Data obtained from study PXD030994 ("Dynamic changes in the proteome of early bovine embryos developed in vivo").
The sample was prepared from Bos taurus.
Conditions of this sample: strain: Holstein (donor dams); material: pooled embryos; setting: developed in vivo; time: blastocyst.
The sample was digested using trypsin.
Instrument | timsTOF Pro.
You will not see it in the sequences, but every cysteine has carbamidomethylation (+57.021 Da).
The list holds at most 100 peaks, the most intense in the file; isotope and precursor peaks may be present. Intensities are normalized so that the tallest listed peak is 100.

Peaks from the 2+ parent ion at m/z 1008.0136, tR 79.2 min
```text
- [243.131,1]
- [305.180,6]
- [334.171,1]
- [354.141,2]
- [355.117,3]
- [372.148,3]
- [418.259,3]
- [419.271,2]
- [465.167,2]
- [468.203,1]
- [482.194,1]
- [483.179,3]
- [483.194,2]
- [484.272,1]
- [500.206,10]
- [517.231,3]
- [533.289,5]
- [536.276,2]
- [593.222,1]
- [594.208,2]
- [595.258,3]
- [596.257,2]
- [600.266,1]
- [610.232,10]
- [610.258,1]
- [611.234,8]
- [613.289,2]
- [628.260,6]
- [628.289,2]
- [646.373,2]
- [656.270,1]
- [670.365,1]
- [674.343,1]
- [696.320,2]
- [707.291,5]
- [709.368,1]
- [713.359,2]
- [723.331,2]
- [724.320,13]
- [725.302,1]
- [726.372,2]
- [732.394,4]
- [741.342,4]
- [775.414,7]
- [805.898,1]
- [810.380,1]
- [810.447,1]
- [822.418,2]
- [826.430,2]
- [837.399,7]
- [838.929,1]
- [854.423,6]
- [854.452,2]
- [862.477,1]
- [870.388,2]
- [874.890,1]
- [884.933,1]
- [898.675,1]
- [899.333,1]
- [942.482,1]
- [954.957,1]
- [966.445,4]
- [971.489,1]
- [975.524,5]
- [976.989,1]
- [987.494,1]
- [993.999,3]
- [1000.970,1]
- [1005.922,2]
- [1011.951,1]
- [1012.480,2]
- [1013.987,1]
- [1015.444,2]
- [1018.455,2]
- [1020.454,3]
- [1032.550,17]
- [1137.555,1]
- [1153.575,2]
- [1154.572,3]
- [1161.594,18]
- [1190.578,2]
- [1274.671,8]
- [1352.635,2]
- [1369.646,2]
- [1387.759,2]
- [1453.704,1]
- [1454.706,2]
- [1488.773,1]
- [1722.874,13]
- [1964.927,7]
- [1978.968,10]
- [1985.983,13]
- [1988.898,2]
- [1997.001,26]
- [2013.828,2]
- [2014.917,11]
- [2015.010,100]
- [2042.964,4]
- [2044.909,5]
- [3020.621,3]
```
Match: QDQQQLLEGISELDIGTK
Assignment confidence: firm, 99%
Not ruled out: none close
Mods: none; Matched intensity: 55%; Cleavages seen: 13 of 17; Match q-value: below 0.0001; Protein match: TRPM8 channel-associated factor 2 (TCAF2, A6QLU7); Organism: Bos taurus; Neutral mass: 2014.013 Da
Assigned peaks: 2015.010 p, 1161.594 y11, 1032.550 y10, 724.320 b6-NH3, 500.206 b4, 1274.671 y12, 837.399 b7-NH3, 775.414 y7, 854.423 b7, 305.180 y3, 628.260 b5, 975.524 y9, 533.289 y5, 741.342 b6, 966.445 b8-NH3, 418.259 y4, 483.179 b4-NH3, 355.117 b3-NH3, 372.148 b3, 1154.572 b10 isotope, 646.373 y6, 723.331 b6-H2O, 826.430 a7, 1387.759 y13, 1352.635 b12-NH3, 1153.575 b10, 1369.646 b12, 354.141 b3-H2O, 600.266 a5, 482.194 b4-H2O, 610.258 b5-H2O, 484.272 internal QLLE